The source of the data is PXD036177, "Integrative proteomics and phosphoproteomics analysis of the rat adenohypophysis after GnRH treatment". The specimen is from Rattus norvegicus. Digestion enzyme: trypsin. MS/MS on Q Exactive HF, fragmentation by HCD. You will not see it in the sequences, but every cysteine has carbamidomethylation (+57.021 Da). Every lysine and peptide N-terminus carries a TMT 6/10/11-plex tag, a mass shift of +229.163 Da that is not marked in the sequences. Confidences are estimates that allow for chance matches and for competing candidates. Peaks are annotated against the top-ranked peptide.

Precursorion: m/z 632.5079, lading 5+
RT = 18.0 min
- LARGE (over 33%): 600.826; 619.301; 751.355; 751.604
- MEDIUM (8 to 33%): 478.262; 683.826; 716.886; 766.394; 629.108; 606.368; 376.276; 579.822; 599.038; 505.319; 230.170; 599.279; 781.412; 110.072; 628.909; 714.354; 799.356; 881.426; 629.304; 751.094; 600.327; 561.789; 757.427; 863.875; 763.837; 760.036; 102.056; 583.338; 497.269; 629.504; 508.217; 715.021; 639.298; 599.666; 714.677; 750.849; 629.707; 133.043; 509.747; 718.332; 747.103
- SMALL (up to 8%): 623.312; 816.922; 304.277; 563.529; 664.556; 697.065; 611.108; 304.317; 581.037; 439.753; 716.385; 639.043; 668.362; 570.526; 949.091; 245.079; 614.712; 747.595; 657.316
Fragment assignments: {"376.28": "y1", "505.32": "y2", "606.37": "y3", "766.39": "y4", "881.43": "y5", "509.75": "y6²⁺", "716.89": "y8²⁺", "478.26": "y8³⁺", "781.41": "y9²⁺", "816.92": "y10²⁺", "439.75": "b3²⁺", "497.27": "b4²⁺", "561.79": "b5²⁺", "619.30": "b6²⁺", "683.83": "b7²⁺", "763.84": "b8²⁺", "799.36": "b9²⁺", "863.88": "b10²⁺", "714.35": "b12³⁺", "760.04": "b13³⁺", "628.91": "parent-H2O⁵⁺", "629.11": "parent-NH3⁵⁺", "245.08": "internal-DE", "102.06": "immonium E", "110.07": "immonium H", "133.04": "immonium C(cam)", "230.17": "tag ion", "629.30": "parent-NH3⁵⁺ M+1", "629.50": "parent-NH3⁵⁺ M+2", "629.71": "parent-NH3⁵⁺ M+3"}
Call: MCKDEDECAEGKHDCTEK, 0.99
Theoretical neutral mass: 3157.4960 Da
Precursor error: +2.3 ppm
Intensity explained: 53%
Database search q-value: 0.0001
Protein's organism: Rattus norvegicus
Measured neutral mass: 3157.503 Da